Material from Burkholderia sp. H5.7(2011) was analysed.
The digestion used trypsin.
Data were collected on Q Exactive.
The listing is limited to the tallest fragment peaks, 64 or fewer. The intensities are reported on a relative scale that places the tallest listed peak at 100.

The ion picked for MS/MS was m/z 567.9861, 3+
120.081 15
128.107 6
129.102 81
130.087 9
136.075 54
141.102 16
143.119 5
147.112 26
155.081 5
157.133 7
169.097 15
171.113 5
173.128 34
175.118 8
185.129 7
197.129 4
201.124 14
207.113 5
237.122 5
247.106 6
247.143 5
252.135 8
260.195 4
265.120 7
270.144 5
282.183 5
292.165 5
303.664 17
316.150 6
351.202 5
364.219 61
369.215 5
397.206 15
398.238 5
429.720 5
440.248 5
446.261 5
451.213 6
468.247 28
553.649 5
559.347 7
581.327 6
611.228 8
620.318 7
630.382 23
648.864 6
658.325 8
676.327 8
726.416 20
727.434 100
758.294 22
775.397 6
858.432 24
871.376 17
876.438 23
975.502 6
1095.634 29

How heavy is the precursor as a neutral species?
That works out to 1700.936 Da: (m/z − 1.00728) × 3.

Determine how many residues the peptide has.
The peptide is 16 residues long.

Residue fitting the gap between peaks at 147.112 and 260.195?
The residue mass of leucine or isoleucine (L/I) is 113.084, which matches the gap of 113.083.

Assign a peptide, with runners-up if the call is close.
VTDYKPATVPALDAIK
How sure: confident, 99%
Other candidates: none

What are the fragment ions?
[(147.11, "y1 +K"), (260.20, "y2 +I"), (446.26, "y4 +DA"), (559.35, "y5 +L"), (630.38, "y6 +A"), (727.43, "y7 +P"), (364.22, "y7(2+)"), (1095.63, "y11"), (201.12, "b2 +VT"), (316.15, "b3 +D"), (775.40, "b7"), (876.44, "b8 +T"), (975.50, "b9 +V"), (129.10, "y1-H2O"), (130.09, "y1-NH3"), (858.43, "b8-H2O"), (429.72, "b8-H2O(2+)"), (173.13, "a2"), (141.10, "int(PA-CO)"), (157.13, "int(AL-CO)"), (169.10, "int(PA)"), (185.13, "int(AL)"), (197.13, "int(VP)"), (252.14, "int(PAT-H2O)"), (270.14, "int(PAT)"), (282.18, "int(PAL)"), (292.17, "int(YK)"), (369.22, "int(PATV)"), (397.21, "int(PALD)"), (398.24, "int(KPAT)"), (468.25, "int(PALDA)"), (581.33, "int(PALDAI)"), (136.08, "imm Y")]

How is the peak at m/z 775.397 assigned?
m/z 775.397 is assigned as b7, that is, the first 7 residues (VTDYKPA), charge 1+.

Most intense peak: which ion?
The peak at m/z 727.434 is assigned to y7, which represents the last 7 residues (PALDAIK), charge 1+.

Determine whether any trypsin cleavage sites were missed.
None were missed.